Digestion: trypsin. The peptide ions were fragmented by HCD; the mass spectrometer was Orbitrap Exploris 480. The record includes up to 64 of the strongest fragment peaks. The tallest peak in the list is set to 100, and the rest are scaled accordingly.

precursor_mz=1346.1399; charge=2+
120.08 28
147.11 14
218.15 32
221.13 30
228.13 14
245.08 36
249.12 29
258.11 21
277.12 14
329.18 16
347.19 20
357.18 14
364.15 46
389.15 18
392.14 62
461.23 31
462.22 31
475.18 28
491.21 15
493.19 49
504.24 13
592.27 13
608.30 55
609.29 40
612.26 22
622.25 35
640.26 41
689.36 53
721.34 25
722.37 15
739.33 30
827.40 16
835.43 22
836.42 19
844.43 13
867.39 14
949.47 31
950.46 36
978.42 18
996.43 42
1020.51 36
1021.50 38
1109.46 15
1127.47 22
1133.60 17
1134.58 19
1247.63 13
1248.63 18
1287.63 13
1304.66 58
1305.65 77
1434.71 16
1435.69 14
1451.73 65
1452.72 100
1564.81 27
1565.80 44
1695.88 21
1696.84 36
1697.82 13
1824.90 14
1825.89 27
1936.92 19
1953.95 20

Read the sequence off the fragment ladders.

The precursor sits at m/z 1346.1399 with charge 2+, so the neutral mass is 2690.265 Da.

We read the y series from the C-terminus, starting from water plus a proton (19.018):
y1 147.11: +128.09 = K
y2 218.15: +71.04 = A
y3 347.19: +129.04 = E
y4 461.23: +114.04 = N
y5 608.30: +147.07 = F
y7 835.43: +227.13 = a gap consistent with A + R, or L/I + N, or Q + V
y8 949.47: +114.04 = N
y9 1020.51: +71.04 = A
y10 1133.60: +113.09 = L/I
y11 1247.63: +114.03 = N
y12 1304.66: +57.03 = G
y13 1451.73: +147.07 = F
y14 1564.81: +113.08 = L/I
y16 1824.90: +260.09 = a gap consistent with E + M
Intact peptide (MH+) less the final y ion: 866.37 = a gap, not read here

The b series goes from the N-terminus, and its starting value is a proton (1.007):
b2 249.12: +248.11 = a gap consistent with F + T
b3 364.15: +115.03 = D
b4 493.19: +129.04 = E
b5 640.26: +147.07 = F
b6 739.33: +99.07 = V
b7 867.39: +128.06 = Q
b8 996.43: +129.04 = E
b9 1127.47: +131.04 = M

Putting the steps together: (248.11 Da)DEFVQEMLFGNLAN(227.13 Da)FNEAK. This is not a full sequence. L = Leu or Ile.

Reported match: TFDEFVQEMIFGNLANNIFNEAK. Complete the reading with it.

248.11: TF, 248.116 by calculation
227.13: NI, 227.127 by calculation
The whole peptide comes to 2690.269 Da, against 2690.265 measured.

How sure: 99%
Annotation: 147.11: y1 +K, 218.15: y2 +A, 347.19: y3 +E, 461.23: y4 +N, 608.30: y5 +F, 835.43: y7 +NI, 949.47: y8 +N, 1020.51: y9 +A, 1133.60: y10 +L, 1247.63: y11 +N, 1304.66: y12 +G, 1451.73: y13 +F, 1564.81: y14 +I, 1824.90: y16 +EM, 249.12: b2 +TF, 364.15: b3 +D, 493.19: b4 +E, 640.26: b5 +F, 739.33: b6 +V, 867.39: b7 +Q, 996.43: b8 +E, 1127.47: b9 +M, 329.18: y3-H2O, 1287.63: y12-NH3, 1434.71: y13-NH3, 475.18: b4-H2O, 622.25: b5-H2O, 978.42: b8-H2O, 1109.46: b9-H2O, 221.13: a2, 612.26: a5, 228.13: internal VQ, 245.08: internal DE, 258.11: internal QE, 277.12: internal EF, 357.18: internal VQE, 389.15: internal QEM, 392.14: internal FDE, 491.21: internal DEFV, 504.24: internal EFVQ, 120.08: immonium F, 1248.63: y11 13C, 1565.80: y14 13C